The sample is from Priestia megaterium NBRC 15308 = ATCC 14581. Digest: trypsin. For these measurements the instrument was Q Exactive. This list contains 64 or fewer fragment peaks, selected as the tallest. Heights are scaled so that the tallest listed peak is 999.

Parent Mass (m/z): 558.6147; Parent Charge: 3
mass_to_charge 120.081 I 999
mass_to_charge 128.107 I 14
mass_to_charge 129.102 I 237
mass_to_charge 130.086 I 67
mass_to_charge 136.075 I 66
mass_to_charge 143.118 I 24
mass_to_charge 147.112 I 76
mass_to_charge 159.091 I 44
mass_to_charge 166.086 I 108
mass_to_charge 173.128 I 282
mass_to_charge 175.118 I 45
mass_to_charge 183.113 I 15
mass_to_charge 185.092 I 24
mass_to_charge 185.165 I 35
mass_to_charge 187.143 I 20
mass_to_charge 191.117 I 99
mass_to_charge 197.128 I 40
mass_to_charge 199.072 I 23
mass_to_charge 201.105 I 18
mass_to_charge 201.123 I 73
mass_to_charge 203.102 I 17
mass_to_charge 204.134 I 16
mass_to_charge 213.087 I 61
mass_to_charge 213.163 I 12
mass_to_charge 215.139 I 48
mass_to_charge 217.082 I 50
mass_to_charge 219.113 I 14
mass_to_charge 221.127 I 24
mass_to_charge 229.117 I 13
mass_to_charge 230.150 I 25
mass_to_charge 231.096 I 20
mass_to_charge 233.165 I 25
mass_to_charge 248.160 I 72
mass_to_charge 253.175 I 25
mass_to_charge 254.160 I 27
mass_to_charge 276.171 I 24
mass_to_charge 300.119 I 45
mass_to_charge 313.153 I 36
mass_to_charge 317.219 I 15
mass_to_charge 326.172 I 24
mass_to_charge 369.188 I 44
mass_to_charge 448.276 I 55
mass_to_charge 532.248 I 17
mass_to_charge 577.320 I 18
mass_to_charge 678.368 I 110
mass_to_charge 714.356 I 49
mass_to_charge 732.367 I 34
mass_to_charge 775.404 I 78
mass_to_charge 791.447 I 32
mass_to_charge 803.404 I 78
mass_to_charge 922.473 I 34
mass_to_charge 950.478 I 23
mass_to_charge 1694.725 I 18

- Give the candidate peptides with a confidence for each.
  TVSESMTFITESLTK
Certainty: very high

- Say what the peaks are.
  120.08 = Imm-F | 129.10 = y1-H2O | 130.09 = y1-NH3 | 147.11 = y1 | 173.13 = a2 | 183.11 = b2-H2O | 187.14 = int. IT-CO | 197.13 = int. IT-H2O | 199.07 = int. SE-H2O | 201.12 = b2 | 203.10 = int. TE-CO | 213.09 = int. TE-H2O | 215.14 = int. IT | 217.08 = int. SE | 230.15 = y2-H2O | 231.10 = int. TE | 248.16 = y2 | 448.28 = y4 | 577.32 = y5 | 678.37 = y6 | 791.45 = y7

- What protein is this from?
  Methyl-accepting chemotaxis (MCP) signaling domain protein (BG04_5905, A0A0B6AYH7), residues 597 to 611.

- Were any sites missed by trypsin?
  It has none.